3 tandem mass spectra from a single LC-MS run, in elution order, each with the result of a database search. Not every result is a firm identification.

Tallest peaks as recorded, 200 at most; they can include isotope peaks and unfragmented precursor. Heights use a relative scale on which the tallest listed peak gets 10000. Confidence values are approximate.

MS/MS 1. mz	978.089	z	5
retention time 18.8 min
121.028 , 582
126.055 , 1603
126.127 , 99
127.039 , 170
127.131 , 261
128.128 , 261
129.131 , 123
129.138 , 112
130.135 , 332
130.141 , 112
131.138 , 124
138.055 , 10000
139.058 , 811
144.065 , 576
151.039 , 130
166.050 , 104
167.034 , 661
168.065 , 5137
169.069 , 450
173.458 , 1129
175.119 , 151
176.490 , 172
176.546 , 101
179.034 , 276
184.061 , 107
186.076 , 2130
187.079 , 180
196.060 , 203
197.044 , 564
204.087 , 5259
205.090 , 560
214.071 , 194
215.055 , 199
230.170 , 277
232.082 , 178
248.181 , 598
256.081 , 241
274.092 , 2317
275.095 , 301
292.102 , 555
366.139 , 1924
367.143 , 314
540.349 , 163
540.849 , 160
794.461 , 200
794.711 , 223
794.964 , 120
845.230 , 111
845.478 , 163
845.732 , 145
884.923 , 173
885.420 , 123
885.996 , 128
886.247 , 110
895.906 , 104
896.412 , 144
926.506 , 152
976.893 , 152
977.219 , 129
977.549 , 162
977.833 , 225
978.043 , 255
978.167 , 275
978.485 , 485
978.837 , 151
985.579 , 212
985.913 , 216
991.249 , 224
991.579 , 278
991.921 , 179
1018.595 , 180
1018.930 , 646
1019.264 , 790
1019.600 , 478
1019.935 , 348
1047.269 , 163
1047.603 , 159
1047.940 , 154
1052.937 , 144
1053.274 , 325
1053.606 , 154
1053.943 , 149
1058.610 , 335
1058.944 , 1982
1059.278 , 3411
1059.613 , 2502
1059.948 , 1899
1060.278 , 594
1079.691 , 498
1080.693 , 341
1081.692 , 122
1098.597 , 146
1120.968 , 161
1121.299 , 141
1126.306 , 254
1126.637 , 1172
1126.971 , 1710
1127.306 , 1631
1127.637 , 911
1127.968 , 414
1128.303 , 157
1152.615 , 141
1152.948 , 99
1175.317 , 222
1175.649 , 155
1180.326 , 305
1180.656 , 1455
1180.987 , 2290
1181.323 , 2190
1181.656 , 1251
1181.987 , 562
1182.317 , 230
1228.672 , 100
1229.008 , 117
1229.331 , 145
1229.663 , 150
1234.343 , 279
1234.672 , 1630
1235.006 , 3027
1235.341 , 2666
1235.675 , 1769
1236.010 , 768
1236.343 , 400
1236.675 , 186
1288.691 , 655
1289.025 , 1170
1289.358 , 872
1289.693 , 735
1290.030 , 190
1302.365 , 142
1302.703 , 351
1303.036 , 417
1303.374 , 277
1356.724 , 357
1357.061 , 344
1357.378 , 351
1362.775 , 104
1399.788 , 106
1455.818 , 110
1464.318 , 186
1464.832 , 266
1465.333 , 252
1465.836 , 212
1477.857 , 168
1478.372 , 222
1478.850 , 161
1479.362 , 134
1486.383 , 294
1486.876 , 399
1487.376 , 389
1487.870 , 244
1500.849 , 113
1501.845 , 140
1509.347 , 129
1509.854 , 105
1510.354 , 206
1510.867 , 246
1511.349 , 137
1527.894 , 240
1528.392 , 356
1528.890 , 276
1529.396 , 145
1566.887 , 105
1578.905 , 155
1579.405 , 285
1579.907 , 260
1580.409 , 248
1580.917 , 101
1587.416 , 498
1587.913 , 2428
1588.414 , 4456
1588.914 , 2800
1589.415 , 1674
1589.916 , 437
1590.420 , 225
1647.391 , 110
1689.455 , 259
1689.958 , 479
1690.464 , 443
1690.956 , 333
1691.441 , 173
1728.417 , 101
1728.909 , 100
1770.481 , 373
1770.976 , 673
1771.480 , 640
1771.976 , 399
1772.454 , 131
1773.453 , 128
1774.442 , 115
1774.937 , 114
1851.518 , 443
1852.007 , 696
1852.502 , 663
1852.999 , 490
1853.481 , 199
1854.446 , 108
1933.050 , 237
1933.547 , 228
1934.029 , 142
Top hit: unidentified

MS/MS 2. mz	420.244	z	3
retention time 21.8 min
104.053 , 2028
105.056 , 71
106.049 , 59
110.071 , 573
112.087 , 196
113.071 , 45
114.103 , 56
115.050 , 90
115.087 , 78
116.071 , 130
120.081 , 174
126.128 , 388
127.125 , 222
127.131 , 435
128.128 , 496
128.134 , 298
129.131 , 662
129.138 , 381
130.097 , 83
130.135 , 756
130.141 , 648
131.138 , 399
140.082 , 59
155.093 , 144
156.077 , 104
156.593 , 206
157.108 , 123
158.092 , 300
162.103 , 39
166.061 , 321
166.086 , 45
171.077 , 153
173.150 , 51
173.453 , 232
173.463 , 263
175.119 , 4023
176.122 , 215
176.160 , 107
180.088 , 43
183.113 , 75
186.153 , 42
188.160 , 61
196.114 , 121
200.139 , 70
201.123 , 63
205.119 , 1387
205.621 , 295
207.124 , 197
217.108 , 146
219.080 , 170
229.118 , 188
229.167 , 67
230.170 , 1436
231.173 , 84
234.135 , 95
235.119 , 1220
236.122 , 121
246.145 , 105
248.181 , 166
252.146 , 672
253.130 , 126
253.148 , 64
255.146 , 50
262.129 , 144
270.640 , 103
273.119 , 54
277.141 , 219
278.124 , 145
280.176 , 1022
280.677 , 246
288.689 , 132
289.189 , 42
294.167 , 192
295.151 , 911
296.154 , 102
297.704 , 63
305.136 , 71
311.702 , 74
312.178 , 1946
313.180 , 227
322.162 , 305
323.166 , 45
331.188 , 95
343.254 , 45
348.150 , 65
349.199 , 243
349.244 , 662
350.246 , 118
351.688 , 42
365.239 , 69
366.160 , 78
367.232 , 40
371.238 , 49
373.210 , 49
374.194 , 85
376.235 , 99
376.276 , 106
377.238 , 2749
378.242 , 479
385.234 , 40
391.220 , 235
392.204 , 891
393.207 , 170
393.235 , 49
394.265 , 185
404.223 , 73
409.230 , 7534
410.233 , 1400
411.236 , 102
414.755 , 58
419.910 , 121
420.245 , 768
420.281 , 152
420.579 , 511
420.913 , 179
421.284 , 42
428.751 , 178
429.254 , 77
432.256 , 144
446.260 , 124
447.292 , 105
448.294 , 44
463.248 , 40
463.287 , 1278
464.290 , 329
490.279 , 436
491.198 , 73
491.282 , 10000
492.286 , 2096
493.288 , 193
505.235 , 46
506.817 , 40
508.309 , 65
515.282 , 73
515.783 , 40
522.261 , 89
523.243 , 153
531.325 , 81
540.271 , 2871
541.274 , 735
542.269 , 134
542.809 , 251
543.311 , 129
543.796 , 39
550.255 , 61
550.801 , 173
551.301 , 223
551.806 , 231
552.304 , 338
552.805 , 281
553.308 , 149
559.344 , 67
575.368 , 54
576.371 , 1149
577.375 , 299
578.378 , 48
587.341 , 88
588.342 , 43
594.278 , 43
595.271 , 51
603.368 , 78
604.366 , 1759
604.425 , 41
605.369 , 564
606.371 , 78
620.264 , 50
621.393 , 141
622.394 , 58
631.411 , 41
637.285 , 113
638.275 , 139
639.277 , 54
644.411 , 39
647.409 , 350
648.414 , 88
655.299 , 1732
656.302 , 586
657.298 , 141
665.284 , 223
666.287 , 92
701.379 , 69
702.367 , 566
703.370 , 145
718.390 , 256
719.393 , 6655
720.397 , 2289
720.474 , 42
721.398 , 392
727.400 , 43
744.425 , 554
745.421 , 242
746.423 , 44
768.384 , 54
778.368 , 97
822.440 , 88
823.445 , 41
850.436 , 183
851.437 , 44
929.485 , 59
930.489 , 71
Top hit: no confident match
Seems to contain ions of: (+229.16)-FNIDMPHR/3 at m/z 420.22, with 175.12 [y1]; 312.18 [y2]; 409.23 [y3]; 491.28 [b2]; 540.27 [y4]; 604.37 [b3]; 655.30 [y5]; 719.39 [b4]; 768.38 [y6]; 850.44 [b5]

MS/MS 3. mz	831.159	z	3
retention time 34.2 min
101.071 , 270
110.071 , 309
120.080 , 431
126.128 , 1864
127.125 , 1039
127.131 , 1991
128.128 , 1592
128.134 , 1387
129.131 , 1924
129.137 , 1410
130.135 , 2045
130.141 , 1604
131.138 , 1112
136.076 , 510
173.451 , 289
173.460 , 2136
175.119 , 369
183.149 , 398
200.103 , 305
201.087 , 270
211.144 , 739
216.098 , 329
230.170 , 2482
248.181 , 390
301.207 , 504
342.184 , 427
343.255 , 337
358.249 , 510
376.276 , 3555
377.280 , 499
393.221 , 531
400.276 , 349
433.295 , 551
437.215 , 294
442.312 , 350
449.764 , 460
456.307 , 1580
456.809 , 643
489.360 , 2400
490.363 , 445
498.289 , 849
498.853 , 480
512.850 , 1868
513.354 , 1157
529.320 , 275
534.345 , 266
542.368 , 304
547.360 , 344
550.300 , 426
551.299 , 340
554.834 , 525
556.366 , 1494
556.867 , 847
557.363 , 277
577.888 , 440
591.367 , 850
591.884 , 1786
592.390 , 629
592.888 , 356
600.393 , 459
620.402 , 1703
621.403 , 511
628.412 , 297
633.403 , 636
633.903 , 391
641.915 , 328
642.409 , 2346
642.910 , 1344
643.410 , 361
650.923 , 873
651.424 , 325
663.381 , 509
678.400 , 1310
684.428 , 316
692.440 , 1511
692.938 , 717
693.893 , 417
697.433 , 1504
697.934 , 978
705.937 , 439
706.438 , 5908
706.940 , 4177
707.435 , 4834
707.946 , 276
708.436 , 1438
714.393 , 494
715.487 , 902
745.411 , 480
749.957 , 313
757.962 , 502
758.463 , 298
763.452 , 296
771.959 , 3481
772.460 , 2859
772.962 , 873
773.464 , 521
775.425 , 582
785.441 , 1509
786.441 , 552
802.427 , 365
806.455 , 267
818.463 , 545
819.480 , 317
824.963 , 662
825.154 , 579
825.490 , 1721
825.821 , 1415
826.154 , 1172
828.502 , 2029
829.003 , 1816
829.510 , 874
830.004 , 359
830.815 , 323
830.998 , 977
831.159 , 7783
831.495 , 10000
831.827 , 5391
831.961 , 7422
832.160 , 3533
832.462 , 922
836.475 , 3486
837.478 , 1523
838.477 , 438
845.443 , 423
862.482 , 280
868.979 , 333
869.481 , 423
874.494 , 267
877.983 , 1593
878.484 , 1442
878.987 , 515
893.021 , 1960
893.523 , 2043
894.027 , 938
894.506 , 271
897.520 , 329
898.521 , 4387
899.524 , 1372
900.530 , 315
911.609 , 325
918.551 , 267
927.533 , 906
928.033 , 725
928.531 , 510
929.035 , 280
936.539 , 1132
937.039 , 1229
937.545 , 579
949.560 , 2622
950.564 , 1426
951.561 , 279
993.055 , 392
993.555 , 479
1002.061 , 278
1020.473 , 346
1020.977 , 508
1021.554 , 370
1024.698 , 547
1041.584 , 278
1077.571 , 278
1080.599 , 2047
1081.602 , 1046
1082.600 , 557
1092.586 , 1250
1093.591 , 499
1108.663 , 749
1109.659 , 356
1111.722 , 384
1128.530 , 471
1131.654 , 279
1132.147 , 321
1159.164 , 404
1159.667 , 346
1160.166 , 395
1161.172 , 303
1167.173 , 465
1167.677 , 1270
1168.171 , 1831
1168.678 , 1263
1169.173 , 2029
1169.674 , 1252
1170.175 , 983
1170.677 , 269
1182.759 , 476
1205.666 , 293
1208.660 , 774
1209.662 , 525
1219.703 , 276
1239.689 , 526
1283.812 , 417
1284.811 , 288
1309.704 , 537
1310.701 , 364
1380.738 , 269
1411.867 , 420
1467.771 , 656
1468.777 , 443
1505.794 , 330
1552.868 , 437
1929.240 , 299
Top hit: not identified

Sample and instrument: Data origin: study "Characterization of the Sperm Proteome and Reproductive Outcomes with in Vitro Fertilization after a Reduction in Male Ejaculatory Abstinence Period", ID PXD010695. In terms of species, the sample is from Homo sapiens. Sample conditions: material: sperm from semen; clinical group: normal. Cleaved with trypsin. Data were collected with HCD fragmentation on Orbitrap Fusion.